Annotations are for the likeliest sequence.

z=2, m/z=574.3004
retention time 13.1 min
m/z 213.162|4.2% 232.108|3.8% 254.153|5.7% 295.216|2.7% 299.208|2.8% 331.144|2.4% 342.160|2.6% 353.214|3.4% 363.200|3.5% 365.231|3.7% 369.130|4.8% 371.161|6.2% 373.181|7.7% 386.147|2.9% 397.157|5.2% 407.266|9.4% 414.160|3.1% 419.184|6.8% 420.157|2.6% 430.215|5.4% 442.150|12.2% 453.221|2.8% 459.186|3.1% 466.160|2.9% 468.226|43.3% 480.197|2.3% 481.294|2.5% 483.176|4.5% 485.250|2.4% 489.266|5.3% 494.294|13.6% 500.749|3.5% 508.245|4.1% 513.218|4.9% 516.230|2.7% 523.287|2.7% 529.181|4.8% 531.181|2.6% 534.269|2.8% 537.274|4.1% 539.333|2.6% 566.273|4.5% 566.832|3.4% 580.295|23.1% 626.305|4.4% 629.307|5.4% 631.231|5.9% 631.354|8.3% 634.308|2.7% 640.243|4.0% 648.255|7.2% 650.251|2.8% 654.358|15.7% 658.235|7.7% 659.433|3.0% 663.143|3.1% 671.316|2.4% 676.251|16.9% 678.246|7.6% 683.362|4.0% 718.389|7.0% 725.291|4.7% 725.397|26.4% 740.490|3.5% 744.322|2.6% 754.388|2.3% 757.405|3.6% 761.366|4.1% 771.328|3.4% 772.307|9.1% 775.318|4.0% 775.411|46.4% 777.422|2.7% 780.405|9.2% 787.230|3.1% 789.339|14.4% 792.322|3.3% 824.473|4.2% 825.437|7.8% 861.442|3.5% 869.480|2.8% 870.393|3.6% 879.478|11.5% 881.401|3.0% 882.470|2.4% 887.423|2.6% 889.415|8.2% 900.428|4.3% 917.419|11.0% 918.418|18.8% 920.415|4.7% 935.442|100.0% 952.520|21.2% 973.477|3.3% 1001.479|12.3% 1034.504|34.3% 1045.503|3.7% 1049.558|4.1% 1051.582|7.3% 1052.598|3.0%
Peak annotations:
y3 +FIK	407.27
y4 +S	494.29
y5 +H	631.35
y6 +S	718.39
y7 +G	775.41
y8 +C(+57.02)	935.44
y8^2	468.23
y9 +V	1034.50
b2 +LV	213.16
b4 +C(+57.02)G	430.22
b9	1001.48
y7-H2O	757.41
y8-H2O	917.42
y8-NH3	918.42
b8-H2O	870.39
internal C(+57.02)GSH	442.15
internal HSFI	485.25
Matches:
  LVC(+57.02)GSHSFIK (almost certain, 99%)
Modifications: carbamidomethylation on C3; Theoretical neutral mass: 1146.5856 Da; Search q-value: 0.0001

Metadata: Sample from Homo sapiens. Digested with trypsin. Instrument = maXis.